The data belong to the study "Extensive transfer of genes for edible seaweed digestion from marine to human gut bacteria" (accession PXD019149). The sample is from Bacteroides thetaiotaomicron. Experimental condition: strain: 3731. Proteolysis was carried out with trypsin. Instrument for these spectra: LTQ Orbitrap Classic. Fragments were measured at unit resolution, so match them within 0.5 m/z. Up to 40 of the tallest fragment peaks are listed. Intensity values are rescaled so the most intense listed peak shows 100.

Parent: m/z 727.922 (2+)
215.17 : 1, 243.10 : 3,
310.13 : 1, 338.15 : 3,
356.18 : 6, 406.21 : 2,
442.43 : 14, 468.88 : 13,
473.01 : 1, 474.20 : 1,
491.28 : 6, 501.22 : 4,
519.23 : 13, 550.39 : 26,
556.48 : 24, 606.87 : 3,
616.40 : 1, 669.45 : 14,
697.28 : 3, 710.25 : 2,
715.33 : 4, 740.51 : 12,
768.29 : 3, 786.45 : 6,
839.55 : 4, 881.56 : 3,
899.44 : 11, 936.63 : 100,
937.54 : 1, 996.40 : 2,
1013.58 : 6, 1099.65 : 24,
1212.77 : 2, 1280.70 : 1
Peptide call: ELIYPVALNPGLR [almost certain]
Molecular formula: C68H111N17O18 | Monoisotopic mass: 1453.8293 Da | Matched intensity: 96% | Cleavages seen: 9 of 12 | Organism: Bacteroides thetaiotaomicron | Measured neutral mass: 1453.829 Da | Order not fixed by the main ion series: E1-L2, P10-L12
Peak annotations:
  442.43 y4
  556.48 y5
  669.45 y6
  740.51 y7
  839.55 y8
  936.63 y9
  468.88 y9++
  1099.65 y10
  550.39 y10++
  1212.77 y11
  606.87 y11++
  243.10 b2
  356.18 b3
  519.23 b4
  616.40 b5
  715.33 b6
  786.45 b7
  899.44 b8
  1013.58 b9
  1280.70 b12
  338.15 b3-H2O
  501.22 b4-H2O
  697.28 b6-H2O
  881.56 b8-H2O
  215.17 a2
  491.28 a4
  937.54 y9 13C